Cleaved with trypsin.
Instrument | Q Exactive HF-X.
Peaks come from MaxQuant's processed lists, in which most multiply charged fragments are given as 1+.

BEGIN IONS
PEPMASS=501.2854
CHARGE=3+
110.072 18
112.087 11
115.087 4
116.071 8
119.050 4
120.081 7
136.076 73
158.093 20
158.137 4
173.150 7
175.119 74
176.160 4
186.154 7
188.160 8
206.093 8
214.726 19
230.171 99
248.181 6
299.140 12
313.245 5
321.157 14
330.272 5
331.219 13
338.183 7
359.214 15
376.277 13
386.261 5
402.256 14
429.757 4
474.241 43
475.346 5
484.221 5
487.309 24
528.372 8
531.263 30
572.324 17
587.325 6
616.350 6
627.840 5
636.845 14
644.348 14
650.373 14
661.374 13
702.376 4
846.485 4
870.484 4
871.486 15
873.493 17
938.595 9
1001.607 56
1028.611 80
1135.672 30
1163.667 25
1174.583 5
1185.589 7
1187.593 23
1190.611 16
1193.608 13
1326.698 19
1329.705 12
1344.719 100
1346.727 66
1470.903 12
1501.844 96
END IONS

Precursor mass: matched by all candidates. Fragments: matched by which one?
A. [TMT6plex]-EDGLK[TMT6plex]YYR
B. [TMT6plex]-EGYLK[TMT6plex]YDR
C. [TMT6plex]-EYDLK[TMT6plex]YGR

Answer: A
Tally of matched b and y ions: 10 for A, 3 for B and 3 for C.

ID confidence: almost certain
Fragment annotation:
112.09  immonium R-17
136.08  immonium Y
158.09  y1-17
175.12  y1
230.17  tag ion
321.16  y2-17
331.22  a1
338.18  y2
359.21  b1
429.76  y4(2+)
474.24  b2
484.22  y3-17
528.37  internal GLK[TMT6plex]
531.26  b3
572.32  y7(2+)
616.35  a4
644.35  b4
1001.61  b5
1028.61  y6
1501.84  prec